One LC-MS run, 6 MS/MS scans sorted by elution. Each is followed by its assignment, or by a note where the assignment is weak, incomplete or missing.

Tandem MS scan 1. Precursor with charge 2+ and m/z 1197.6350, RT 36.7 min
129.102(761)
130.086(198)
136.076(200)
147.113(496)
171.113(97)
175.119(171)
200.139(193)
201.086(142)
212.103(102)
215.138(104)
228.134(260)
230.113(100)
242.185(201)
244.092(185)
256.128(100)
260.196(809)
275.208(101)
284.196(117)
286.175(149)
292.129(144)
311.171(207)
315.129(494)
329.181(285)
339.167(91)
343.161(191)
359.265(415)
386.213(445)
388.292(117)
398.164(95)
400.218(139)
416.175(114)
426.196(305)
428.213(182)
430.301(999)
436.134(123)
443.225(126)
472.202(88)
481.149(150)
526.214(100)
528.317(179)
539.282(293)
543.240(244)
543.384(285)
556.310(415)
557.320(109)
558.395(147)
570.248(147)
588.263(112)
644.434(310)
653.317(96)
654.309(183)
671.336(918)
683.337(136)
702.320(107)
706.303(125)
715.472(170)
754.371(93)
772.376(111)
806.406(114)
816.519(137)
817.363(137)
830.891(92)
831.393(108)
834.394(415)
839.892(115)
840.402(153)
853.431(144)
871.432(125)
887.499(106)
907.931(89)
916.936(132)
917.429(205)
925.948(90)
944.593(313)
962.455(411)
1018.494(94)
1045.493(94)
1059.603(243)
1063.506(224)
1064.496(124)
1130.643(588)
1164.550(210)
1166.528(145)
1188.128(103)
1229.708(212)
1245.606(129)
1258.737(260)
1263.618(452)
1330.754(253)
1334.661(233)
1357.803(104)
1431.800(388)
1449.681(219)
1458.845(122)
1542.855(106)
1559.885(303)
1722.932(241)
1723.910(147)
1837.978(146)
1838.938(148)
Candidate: KAENLDYQTTVADQTATIAVLK isolated at M+1 (prob. 0.99)
Molecular formula: C104H173N27O37
Matched intensity: 74%
Bond coverage: 20 of 21
Peak assignments: 430.301 is y4+; 671.336 is b6+; 260.196 is y2+; 129.102 is y1-H2O+; 1130.643 is y11+; 147.113 is y1+; 315.129 is AEN internal; 1263.618 is b11+; 359.265 is y3+; 556.310 is b5+; 834.394 is b7+; 962.455 is b8+; 1431.800 is y14+; 644.434 is y6+; 426.196 is b4-NH3+; 539.282 is b5-NH3+; 543.384 is y5+; 329.181 is b3+; 228.134 is NL internal; 1330.754 is y13+; 1059.603 is y10+; 1722.932 is y16+; 1334.661 is b12+; 1063.506 is b9+; 1449.681 is b13+; 1229.708 is y12+; 1164.550 is b10+; 311.171 is b3-H2O+; 917.429 is b17-NH3++; 242.185 is y2-H2O+; 136.076 is imm(Y); 130.086 is y1-NH3+; 200.139 is b2+; 343.161 is NLD internal; 244.092 is EN internal; 654.309 is b6-NH3+; 428.213 is AENL internal; 528.317 is a5+; 715.472 is y7+; 286.175 is ATI internal; 292.129 is YQ internal; 201.086 is AE internal; 817.363 is b7-NH3+; 816.519 is y8+; 916.936 is b17-H2O++; 1245.606 is b11-H2O+; 443.225 is b4+; 284.196 is IAV internal; 839.892 is b15++; 416.175 is ADQT internal; 806.406 is a7+; 831.393 is b15-NH3++; 215.138 is TI internal; 1188.128 is prec-H2O++; 212.103 is QT-H2O internal; 230.113 is QT internal; 171.113 is VA internal; 653.317 is b6-H2O+; 1045.493 is b9-H2O+; 830.891 is b15-H2O++; 925.948 is b17++; 472.202 is ENLD internal

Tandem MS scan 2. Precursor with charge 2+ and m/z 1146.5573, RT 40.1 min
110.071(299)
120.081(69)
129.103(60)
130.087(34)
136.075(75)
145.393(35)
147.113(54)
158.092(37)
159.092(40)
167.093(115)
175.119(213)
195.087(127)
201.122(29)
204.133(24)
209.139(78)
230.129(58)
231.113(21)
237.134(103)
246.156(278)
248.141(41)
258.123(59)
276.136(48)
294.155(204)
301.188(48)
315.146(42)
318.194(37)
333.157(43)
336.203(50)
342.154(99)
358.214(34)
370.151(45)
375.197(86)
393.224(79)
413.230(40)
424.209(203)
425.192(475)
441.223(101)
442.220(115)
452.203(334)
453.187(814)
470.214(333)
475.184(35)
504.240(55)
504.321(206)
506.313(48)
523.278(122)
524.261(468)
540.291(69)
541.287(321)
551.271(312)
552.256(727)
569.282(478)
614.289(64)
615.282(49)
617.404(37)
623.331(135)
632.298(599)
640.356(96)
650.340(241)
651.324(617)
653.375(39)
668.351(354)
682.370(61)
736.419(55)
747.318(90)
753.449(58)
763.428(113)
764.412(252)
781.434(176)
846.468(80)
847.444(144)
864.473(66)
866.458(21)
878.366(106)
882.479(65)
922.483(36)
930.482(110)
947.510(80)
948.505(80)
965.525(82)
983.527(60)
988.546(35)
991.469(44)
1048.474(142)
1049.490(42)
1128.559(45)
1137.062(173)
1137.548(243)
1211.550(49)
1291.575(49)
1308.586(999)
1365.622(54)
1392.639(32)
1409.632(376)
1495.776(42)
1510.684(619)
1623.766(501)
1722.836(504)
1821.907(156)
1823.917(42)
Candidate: QFGHVVLTTPYGIMDQEEAR isolated at M+1 (prob. 0.99)
Molecular formula: C101H155N27O32S
Matched intensity: 78%
Bond coverage: 16 of 19
Peak assignments: 1308.586 is y11+; 453.187 is b4-NH3+; 552.256 is b5-NH3+; 1510.684 is y13+; 651.324 is b6-NH3+; 632.298 is y5+; 1722.836 is y15+; 1623.766 is y14+; 569.282 is b5+; 1409.632 is y12+; 668.351 is b6+; 452.203 is b4-H2O+; 470.214 is b4+; 541.287 is a5+; 551.271 is b5-H2O+; 110.071 is imm(H); 246.156 is y2+; 764.412 is b7-NH3+; 1137.548 is prec-NH3++; 650.340 is b6-H2O+; 175.119 is y1+; 294.155 is GHV internal; 781.434 is b7+; 1137.062 is prec-H2O++; 1821.907 is y16+; 1048.474 is y9+; 195.087 is GH internal; 442.220 is a4+; 167.093 is GH-CO internal; 763.428 is b7-H2O+; 878.366 is y7+; 237.134 is HV internal; 441.223 is FGHV internal; 342.154 is FGH internal; 640.356 is a6+; 747.318 is y6+; 375.197 is y3+; 965.525 is b9-H2O+; 393.224 is GHVV internal; 209.139 is HV-CO internal; 136.075 is imm(Y); 120.081 is imm(F); 864.473 is b8-H2O+; 882.479 is b8+; 614.289 is y5-H2O+; 983.527 is b9+; 258.123 is b2-H2O+; 504.240 is y4+; 336.203 is HVV internal; 276.136 is b2+; 333.157 is b3+; 315.146 is b3-H2O+; 248.141 is a2+; 158.092 is y1-NH3+

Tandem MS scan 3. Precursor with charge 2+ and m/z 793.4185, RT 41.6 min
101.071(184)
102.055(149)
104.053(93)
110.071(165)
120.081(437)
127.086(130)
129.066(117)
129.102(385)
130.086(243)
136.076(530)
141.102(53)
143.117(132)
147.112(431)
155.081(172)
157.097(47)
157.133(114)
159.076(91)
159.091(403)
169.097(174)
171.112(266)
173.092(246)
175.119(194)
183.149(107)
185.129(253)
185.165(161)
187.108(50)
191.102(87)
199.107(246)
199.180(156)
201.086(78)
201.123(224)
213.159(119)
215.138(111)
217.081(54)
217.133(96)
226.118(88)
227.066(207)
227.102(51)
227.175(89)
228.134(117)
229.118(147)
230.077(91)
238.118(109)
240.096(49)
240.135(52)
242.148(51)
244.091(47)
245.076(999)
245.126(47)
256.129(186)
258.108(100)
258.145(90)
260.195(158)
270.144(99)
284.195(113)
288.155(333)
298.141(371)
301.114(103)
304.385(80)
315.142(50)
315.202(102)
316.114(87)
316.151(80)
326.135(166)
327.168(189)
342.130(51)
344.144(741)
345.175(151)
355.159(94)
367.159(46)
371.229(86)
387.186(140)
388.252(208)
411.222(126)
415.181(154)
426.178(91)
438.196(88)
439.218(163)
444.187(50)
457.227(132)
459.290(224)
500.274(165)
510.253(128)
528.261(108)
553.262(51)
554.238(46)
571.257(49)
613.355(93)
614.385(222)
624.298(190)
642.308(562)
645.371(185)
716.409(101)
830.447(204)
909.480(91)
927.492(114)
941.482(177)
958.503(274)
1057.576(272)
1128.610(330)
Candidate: EDVIAVQNAWAGAIK isolated at M+1 (prob. 0.99)
Molecular formula: C71H113N19O22
Matched intensity: 42%
Bond coverage: 12 of 14
Peak assignments: 245.076 is b2+; 344.144 is b3+; 147.112 is y1+; 159.091 is imm(W); 129.102 is y1-H2O+; 1128.610 is y11+; 958.503 is y9+; 1057.576 is y10+; 130.086 is y1-NH3+; 459.290 is y5+; 388.252 is y4+; 227.066 is b2-H2O+; 830.447 is y8+; 645.371 is y6+; 101.071 is imm(Q); 941.482 is y9-NH3+; 326.135 is b3-H2O+; 439.218 is b4-H2O+; 260.195 is y2+; 102.055 is a1+; 457.227 is b4+; 510.253 is b5-H2O+; 284.195 is VIA internal; 528.261 is b5+; 716.409 is y7+; 371.229 is y4-NH3+; 316.151 is a3+; 217.081 is a2+; 242.148 is GAI internal; 315.142 is WAG internal

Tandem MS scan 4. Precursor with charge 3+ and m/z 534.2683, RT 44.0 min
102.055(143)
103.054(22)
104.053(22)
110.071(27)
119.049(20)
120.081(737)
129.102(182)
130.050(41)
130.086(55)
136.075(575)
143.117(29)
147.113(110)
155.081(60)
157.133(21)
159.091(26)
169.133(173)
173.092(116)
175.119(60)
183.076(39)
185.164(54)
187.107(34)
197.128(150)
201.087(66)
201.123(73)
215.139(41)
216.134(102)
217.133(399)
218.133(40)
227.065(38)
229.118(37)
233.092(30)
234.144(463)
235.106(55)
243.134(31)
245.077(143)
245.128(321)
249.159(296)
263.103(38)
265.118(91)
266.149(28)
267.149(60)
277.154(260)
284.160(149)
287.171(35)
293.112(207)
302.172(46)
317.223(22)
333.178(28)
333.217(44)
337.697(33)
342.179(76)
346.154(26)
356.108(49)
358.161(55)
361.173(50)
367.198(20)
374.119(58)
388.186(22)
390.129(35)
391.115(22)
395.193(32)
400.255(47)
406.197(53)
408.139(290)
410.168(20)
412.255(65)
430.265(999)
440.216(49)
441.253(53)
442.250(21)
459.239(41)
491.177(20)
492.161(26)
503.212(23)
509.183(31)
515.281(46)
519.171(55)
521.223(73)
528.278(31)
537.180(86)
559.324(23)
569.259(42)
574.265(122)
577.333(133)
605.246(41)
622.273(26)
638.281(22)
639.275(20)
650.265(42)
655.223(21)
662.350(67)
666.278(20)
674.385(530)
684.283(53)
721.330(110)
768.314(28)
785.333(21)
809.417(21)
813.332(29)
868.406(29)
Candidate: YLYEDELPFPVSK isolated at M+1 (prob. 0.50); or YLYEDEIPFPVSK isolated at M+1 (prob. 0.50)
Leucine and isoleucine cannot be told apart here.
Peak assignments (first sequence): 430.265 is y4+; 120.081 is imm(F); 136.075 is imm(Y); 674.385 is y6+; 234.144 is y2+; 217.133 is PF-CO internal; 245.128 is PF internal; 249.159 is a2+; 408.139 is YED internal; 277.154 is b2+; 293.112 is YE internal; 129.102 is y1-H2O+; 169.133 is PV-CO internal; 197.128 is PV internal; 284.160 is PVS internal; 102.055 is imm(E); 245.077 is ED internal; 577.333 is y5+; 147.113 is y1+; 216.134 is y2-H2O+; 265.118 is YE-CO internal; 537.180 is YEDE internal; 342.179 is PFP internal; 521.223 is LYED internal; 412.255 is y4-H2O+; 374.119 is EDE internal; 130.086 is y1-NH3+; 358.161 is DEL internal; 406.197 is LYE internal; 684.283 is b5+; 440.216 is b3+; 356.108 is EDE-H2O internal; 569.259 is b4+; 215.139 is EL-CO internal; 227.065 is ED-H2O internal; 390.129 is YED-H2O internal; 187.107 is VS internal; 337.697 is y6++; 528.278 is PFPVS internal; 243.134 is EL internal; 813.332 is b6+; 266.149 is PVS-H2O internal; 559.324 is y5-H2O+; 388.186 is LYE-H2O internal; 785.333 is a6+; 666.278 is b5-H2O+

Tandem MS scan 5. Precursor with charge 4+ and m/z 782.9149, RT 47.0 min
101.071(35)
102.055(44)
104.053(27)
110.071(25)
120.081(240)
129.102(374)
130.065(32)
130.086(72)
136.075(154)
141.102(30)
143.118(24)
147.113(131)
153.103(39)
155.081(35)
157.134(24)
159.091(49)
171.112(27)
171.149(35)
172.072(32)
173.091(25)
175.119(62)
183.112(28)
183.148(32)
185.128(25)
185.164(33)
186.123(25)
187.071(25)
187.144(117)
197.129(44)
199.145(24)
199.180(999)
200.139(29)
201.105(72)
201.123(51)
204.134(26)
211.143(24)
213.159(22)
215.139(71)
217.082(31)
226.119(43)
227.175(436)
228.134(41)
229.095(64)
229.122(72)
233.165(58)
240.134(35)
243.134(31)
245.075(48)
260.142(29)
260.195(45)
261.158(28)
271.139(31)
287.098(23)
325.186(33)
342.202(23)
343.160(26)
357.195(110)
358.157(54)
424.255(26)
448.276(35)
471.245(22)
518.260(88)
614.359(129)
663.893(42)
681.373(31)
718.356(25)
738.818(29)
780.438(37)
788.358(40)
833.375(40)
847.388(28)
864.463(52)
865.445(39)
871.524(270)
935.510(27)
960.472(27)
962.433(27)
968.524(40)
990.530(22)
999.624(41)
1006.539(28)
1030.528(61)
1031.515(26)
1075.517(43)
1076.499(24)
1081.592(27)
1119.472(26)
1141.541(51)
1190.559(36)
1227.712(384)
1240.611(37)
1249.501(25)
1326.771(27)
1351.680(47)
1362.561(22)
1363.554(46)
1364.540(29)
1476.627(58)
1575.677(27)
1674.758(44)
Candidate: LILDEFGRELDDDGNVVPMKPQVVSTLK isolated at M+1 (prob. 0.85)
Molecular formula: C138H227N35O45S
Matched intensity: 64%
Bond coverage: 8 of 27
Peak assignments: 199.180 is a2+; 227.175 is b2+; 1227.712 is y11+; 129.102 is y1-H2O+; 871.524 is y8+; 120.081 is imm(F); 147.113 is y1+; 614.359 is y11++; 187.144 is TL-CO internal; 357.195 is PMK internal; 130.086 is y1-NH3+; 215.139 is TL internal; 358.157 is LDE internal; 245.075 is DE internal; 260.195 is y2+; 102.055 is imm(E); 197.129 is VP internal; 226.119 is PQ internal; 663.893 is y12++; 228.134 is QV internal; 999.624 is y9+; 171.149 is VV-CO internal; 448.276 is y4+; 101.071 is imm(Q); 325.186 is PQV internal; 172.072 is GN internal; 243.134 is EL internal; 271.139 is GNV internal; 217.082 is DE-CO internal; 681.373 is PMKPQV internal; 200.139 is QV-CO internal; 260.142 is MK internal; 1326.771 is y12+; 104.053 is imm(M); 424.255 is PQVV internal; 199.145 is VV internal; 287.098 is DGN internal; 342.202 is ILD internal; 471.245 is ILDE internal

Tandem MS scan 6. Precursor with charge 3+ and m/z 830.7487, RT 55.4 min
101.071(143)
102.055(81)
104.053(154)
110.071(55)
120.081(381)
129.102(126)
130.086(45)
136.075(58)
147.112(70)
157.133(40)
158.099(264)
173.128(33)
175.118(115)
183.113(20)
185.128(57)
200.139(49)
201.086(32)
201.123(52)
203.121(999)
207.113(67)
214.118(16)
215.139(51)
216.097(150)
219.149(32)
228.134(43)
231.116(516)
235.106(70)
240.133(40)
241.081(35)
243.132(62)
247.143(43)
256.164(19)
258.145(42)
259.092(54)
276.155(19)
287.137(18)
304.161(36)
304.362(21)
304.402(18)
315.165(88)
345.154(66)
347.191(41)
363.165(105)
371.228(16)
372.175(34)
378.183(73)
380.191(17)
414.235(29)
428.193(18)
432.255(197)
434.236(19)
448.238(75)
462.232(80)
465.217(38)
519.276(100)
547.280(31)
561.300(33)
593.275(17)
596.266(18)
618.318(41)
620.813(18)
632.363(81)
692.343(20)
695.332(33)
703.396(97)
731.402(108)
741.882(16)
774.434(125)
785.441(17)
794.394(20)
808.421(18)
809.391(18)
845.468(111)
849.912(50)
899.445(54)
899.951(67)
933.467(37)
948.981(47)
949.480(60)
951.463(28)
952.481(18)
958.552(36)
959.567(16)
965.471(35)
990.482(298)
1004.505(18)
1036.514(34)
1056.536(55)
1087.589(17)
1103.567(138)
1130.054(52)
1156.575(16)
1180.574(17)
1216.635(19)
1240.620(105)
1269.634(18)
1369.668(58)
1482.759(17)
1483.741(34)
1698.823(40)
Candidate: MVFSQVVTDLEHLGSDLADKER isolated at M+1 (prob. 0.99)
Molecular formula: C107H173N29O37S
Matched intensity: 73%
Bond coverage: 18 of 21
Peak assignments: 203.121 is a2+; 231.116 is b2+; 120.081 is imm(F); 990.482 is y9+; 432.255 is y3+; 104.053 is imm(M); 216.097 is SQ internal; 101.071 is imm(Q); 1103.567 is y10+; 175.118 is y1+; 731.402 is y6+; 363.165 is FSQ internal; 1240.620 is y11+; 315.165 is SQV internal; 102.055 is imm(E); 462.232 is VFSQ internal; 378.183 is b3+; 235.106 is FS internal; 899.951 is y16++ M+1; 207.113 is FS-CO internal; 345.154 is FSQ-H2O internal; 243.132 is LE internal; 949.480 is y17++ M+1; 1369.668 is y12+; 185.128 is LA internal; 1056.536 is y19++; 110.071 is imm(H); 899.445 is y16++; 1130.054 is y20++; 201.123 is VT internal; 215.139 is LE-CO internal; 849.912 is y15++; 200.139 is QV-CO internal; 948.981 is y17++; 228.134 is QV internal; 247.143 is VF internal; 258.145 is KE internal; 618.318 is y5+; 157.133 is LA-CO internal; 1698.823 is y15+; 240.133 is KE-H2O internal; 465.217 is b4+; 933.467 is y8+; 304.161 is y2+; 173.128 is VT-CO internal; 219.149 is VF-CO internal; 547.280 is y4+; 414.235 is SQVV internal; 183.113 is VT-H2O internal; 692.343 is b6+; 620.813 is y11++; 287.137 is y2-NH3+; 1004.505 is y18-NH3++; 593.275 is b5+; 380.191 is LEH internal; 1482.759 is y13+; 741.882 is y13++

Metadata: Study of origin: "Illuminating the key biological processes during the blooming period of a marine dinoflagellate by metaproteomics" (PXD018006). The sample originates from Prorocentrum donghaiense. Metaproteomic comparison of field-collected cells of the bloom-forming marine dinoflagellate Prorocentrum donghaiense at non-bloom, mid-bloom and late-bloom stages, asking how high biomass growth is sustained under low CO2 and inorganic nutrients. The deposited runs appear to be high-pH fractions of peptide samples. Conditions of this sample: material: cells (field phytoplankton); setting: coastal sea, dinoflagellate bloom area; extract: tryptic peptides, high-pH reversed-phase fraction. The sample was digested using trypsin. Acquired on Q Exactive HF with HCD.